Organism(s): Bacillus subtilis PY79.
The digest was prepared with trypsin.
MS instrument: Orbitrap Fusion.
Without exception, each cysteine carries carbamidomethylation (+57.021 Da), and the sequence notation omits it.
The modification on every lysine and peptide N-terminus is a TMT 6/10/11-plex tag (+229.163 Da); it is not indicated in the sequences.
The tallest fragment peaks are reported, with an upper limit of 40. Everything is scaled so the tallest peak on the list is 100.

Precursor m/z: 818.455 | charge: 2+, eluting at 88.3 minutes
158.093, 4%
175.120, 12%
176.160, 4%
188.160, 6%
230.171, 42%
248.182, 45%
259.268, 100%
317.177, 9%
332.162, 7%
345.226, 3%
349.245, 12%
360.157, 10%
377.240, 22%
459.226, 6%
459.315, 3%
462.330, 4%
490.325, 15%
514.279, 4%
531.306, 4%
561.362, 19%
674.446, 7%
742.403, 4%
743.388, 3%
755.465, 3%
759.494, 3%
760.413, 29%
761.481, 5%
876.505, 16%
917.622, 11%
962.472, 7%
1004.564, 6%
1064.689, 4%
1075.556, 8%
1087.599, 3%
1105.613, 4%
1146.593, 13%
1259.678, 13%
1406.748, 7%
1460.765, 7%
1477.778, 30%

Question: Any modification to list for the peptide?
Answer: No, nothing to report.

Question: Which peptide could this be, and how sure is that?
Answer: {"FLALSDQTWGLR": "almost certain"}

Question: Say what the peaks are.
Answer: {"175.120": "y1", "345.226": "y3", "531.306": "y4", "760.413": "y6", "962.472": "y8", "1075.556": "y9", "1146.593": "y10", "1259.678": "y11", "377.240": "b1", "490.325": "b2", "561.362": "b3", "674.446": "b4", "761.481": "b5", "876.505": "b6", "1004.564": "b7", "1105.613": "b8", "158.093": "y1-17", "514.279": "y4-17", "742.403": "y6-18", "743.388": "y6-17", "1087.599": "b8-18", "349.245": "a1", "462.330": "a2", "230.171": "intact tag"}

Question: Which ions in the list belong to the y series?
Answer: y1, y3, y4, y6, y8, y9, y10 and y11.

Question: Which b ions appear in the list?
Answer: b1, b2, b3, b4, b5, b6, b7 and b8.

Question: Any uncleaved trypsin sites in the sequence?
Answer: None were missed.